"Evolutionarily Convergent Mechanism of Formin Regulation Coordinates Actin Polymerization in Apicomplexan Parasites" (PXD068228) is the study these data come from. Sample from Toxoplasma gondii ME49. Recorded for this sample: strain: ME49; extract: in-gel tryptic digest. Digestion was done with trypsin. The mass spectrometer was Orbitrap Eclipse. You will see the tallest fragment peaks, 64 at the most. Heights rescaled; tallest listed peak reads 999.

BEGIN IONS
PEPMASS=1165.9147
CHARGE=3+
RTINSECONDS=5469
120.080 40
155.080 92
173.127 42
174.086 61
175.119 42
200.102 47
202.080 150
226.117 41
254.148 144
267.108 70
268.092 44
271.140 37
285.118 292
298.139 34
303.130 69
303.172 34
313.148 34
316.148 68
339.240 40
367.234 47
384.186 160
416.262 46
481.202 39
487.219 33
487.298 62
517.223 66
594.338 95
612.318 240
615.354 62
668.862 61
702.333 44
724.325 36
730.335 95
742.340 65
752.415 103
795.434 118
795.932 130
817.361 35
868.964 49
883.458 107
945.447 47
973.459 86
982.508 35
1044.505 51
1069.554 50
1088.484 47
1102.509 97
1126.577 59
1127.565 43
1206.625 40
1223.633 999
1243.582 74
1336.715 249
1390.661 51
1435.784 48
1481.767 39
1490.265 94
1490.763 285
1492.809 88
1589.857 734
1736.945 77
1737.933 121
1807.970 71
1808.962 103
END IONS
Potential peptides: {"NSTVDPGASSSSGVSGVAQAFPGVLPGSVMHQALQR": "99%"}
Formula: C148H239N45O51S
Precursor mass error: +0.3 ppm
Matched intensity: 81%
From protein: Omega secalin, putative (TGME49_231960, S8EZU9)
Species: Toxoplasma gondii
Neutral mass: 3494.722 Da
Order not shown by the fragments: N1-S2, V4-D5, P6-A8, S9-Q19, S28-V29
Fragment annotation:
y1 175.119
y2 303.172
y3 416.262
y4 487.298
y5 615.354
y6 752.415
y7 883.458
y9 1069.554
y10 1126.577
y11 1223.633
y11++ 612.318
y12 1336.715
y12++ 668.862
y13 1435.784
y14 1492.809
y15 1589.857
y15++ 795.434
y16 1736.945
y16++ 868.964
y17 1807.970
y31++ 1490.265
b2 202.080
b3 303.130
b5 517.223
b8 742.340
b3-H2O 285.118
b4-H2O 384.186
b8-H2O 724.325
a2 174.086
int PG 155.080
int AQ 200.102
int PGA 226.117
int PGV 254.148
int AQA 271.140
int TVD-H2O 298.139
int PGAS 313.148
int TVD 316.148
int PGVL 367.234
immonium F 120.080
y15++ isotope 795.932
y31++ isotope 1490.763
y17 isotope 1808.962